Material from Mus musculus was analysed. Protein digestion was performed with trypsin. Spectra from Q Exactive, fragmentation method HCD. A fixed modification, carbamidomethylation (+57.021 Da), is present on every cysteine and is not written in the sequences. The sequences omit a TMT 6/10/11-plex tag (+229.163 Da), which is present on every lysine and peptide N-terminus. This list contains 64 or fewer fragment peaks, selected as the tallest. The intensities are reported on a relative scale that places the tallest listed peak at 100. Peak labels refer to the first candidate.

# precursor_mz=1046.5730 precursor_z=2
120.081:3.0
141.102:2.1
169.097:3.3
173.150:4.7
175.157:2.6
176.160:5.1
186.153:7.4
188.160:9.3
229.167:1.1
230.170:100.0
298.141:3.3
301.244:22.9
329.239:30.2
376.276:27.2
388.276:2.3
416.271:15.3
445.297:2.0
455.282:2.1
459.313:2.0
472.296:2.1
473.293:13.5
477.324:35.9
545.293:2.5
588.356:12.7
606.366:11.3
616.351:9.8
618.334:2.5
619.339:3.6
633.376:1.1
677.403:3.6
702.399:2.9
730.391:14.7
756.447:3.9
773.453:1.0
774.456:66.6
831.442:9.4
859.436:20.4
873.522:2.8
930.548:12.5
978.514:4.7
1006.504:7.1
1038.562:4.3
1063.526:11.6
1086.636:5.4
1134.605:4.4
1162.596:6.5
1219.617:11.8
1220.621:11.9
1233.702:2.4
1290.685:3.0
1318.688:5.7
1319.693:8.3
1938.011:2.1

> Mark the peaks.
376.276 is y1, 477.324 is y2, 606.366 is y3, 677.403 is y4, 774.456 is y5, 873.522 is y6, 930.548 is y7, 1086.636 is y9, 1233.702 is y10, 329.239 is b1, 416.271 is b2, 473.293 is b3, 616.351 is b4, 730.391 is b5, 859.436 is b6, 1006.504 is b7, 1063.526 is b8, 1162.596 is b9, 1219.617 is b10, 1318.688 is b11, 459.313 is y2-H2O, 588.356 is y3-H2O, 756.447 is y5-H2O, 455.282 is b3-H2O, 301.244 is a1, 388.276 is a2, 445.297 is a3, 702.399 is a5, 831.442 is a6, 978.514 is a7, 1134.605 is a9, 1290.685 is a11, 141.102 is int(PA-CO), 169.097 is int(PA), 298.141 is int(PAE), 120.081 is imm(F), 230.170 is intact tag, 1220.621 is b10 M+1, 1319.693 is b11 M+1

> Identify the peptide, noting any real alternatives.
VSGE(me)NEFGVGVPAETK
Chance of being right: 0.90

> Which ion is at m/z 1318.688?
m/z 1318.688 is b11: the first 11 residues (VSGENEFGVGV), charge 1+.

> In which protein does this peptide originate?
Titin (Ttn, A2ASS6), residues 28140 to 28155.